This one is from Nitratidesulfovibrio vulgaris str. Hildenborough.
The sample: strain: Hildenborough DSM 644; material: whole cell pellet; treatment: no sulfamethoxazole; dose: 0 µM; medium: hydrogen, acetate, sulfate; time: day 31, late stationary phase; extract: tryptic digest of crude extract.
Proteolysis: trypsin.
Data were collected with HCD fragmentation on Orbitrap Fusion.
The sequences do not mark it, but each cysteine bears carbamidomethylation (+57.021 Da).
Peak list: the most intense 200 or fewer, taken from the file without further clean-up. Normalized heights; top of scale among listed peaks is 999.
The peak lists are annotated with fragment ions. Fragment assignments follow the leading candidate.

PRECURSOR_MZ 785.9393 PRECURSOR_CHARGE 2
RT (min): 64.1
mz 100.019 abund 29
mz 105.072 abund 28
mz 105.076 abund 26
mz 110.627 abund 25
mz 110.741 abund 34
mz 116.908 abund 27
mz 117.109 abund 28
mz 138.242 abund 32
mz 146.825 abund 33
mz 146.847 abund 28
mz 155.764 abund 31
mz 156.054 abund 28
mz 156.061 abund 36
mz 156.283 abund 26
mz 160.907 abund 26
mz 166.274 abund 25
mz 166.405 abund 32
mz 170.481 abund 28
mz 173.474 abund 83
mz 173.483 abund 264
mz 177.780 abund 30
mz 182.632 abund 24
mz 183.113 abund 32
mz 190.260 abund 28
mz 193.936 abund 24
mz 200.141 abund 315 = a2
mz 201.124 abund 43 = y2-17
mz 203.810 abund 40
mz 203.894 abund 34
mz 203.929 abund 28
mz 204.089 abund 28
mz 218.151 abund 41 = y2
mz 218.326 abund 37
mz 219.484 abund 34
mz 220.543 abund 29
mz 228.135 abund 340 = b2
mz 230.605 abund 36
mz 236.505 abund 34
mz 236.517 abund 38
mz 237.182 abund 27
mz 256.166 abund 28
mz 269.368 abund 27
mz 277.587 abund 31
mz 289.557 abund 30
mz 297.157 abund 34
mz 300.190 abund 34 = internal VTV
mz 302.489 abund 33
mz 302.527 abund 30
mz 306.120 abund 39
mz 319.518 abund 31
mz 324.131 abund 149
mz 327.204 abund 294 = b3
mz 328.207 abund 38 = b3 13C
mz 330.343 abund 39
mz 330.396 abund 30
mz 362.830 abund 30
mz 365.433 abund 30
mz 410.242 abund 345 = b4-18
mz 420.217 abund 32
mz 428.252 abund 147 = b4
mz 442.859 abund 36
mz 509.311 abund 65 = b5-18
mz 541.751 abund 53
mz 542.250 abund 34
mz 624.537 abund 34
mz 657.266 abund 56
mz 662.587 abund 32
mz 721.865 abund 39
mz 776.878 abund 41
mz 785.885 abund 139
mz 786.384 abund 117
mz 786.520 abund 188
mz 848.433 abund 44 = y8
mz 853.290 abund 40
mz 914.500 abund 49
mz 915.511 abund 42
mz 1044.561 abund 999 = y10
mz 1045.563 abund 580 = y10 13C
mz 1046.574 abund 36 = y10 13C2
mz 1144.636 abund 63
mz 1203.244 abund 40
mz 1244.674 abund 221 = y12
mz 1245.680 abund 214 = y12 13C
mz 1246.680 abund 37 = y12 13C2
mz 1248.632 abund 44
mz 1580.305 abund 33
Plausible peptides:
#1 NLVTVPVGTTLEEAK (0.90)
Molecular formula: C69H119N17O24
Monoisotopic mass: 1569.8614 Da
Explained intensity: 55%
Cleavages seen: 6 of 14
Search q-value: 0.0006
Protein's organism: Nitratidesulfovibrio vulgaris
Observed mass: 1569.864 Da
Order not fixed by the main ion series: N1-L2, P6-V7, G8-E13, A14-K15